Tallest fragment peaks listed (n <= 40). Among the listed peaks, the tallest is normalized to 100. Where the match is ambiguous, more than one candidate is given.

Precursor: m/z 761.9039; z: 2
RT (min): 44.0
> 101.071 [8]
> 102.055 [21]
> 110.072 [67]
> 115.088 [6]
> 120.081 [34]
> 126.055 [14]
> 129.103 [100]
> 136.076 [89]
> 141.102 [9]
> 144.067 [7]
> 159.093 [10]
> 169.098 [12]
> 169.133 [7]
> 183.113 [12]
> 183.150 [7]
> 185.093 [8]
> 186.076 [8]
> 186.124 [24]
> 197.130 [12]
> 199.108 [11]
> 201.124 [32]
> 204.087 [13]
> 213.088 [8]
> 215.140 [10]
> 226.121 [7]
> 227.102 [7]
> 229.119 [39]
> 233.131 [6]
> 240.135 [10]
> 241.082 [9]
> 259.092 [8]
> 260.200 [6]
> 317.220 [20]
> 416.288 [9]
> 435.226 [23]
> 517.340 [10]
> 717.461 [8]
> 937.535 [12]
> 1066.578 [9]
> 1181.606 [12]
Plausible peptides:
1. LDLDEGYSLTVGKL (prob. 99%)
Modifications: none
Calculated mass: 1521.7926 Da
Precursor mass error: +0.4 ppm
Intensity explained: 37%
Cleavages seen: 9 of 13
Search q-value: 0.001
From protein: Beta-hexosaminidase (LOC103505152, A0A3Q0IJ84)
Protein positions: 85-98
Organism: Diaphorina citri
Order not shown by the fragments: L1-D2, G6-Y7, S8-L9, K13-L14
Ions assigned: y2 260.200, y3 317.220, y4 416.288, y5 517.340, y7 717.461, y9 937.535, y10 1066.578, y11 1181.606, b2 229.119, a2 201.124, Imm-E 102.055, Imm-Y 136.076

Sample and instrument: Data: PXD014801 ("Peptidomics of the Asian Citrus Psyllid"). Material from Diaphorina citri was analysed. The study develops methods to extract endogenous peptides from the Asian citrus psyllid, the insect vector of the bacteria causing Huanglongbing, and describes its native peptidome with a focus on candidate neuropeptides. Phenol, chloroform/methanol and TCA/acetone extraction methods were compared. The peptides under study were measured in the absence of a protease digestion step. Run on Orbitrap Fusion Lumos.